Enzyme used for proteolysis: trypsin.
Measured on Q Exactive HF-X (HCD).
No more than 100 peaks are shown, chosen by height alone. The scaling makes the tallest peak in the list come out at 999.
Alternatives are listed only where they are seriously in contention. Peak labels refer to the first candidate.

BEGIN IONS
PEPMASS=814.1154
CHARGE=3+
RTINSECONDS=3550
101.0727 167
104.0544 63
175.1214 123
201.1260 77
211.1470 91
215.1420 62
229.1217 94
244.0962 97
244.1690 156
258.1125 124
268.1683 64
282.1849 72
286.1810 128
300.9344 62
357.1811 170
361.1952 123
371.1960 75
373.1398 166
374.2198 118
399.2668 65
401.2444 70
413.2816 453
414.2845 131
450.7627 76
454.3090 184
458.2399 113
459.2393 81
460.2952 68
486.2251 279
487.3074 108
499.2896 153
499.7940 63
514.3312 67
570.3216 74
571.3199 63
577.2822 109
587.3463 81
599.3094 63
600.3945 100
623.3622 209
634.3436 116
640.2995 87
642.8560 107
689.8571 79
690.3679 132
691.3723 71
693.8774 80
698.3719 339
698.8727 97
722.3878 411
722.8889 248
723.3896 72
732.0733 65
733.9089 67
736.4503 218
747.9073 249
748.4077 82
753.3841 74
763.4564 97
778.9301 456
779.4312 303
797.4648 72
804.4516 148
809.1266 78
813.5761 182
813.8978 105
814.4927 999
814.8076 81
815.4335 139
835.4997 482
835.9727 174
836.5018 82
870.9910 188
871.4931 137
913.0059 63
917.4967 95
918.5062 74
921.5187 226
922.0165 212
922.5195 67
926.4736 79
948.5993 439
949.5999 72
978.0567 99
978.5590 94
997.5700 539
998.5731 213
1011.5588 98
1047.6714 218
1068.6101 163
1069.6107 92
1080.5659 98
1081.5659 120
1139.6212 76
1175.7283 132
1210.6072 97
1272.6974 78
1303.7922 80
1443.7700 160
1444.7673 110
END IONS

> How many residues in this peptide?
The peptide is 22 residues long.

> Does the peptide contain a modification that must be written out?
None to report.

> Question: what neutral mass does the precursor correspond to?
In daltons, 2439.324, from (m/z − 1.00728) × 3.

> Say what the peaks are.
175.1214: y1, 374.2198: y3, 487.3074: y4, 600.3945: y5, 763.4564: y6, 450.7627: y7(2+), 499.2896: y8(2+), 1068.6101: y9, 1272.6974: y11, 693.8774: y12(2+), 722.3878: y13(2+), 778.9301: y14(2+), 870.9910: y16(2+), 921.5187: y17(2+), 978.0567: y18(2+), 229.1217: b2, 357.1811: b3, 486.2251: b4, 599.3094: b5, 997.5700: b9, 1443.7700: b14, 913.0059: y17-17(2+), 753.3841: b7-18, 201.1260: a2, 571.3199: a5, 268.1683: internal LTA-18, 286.1810: internal LTA, 371.1960: internal QEL, 373.1398: internal DQE, 399.2668: internal LTAI, 101.0727: imm Q, 499.7940: y8(2+) iso1, 722.8889: y13(2+) iso1, 723.3896: y13(2+) iso2, 779.4312: y14(2+) iso1, 871.4931: y16(2+) iso1, 922.0165: y17(2+) iso1, 922.5195: y17(2+) iso2, 978.5590: y18(2+) iso1, 998.5731: b9 iso1, 1069.6107: y9 iso1, 1444.7673: b14 iso1

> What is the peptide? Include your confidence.
IDQELTAIIGNGFAPHYIIAQR (99%)

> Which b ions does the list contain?
b2, b3, b4, b5, b9 and b14.

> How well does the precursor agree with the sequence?
Calculated m/z: 814.1043; error: +13.6 ppm.

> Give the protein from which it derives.
DNA polymerase III PolC-type (polC, A0AB35G065, Leuconostoc gelidum), residues 847 to 868; the same sequence is also encoded elsewhere (other genes: 1).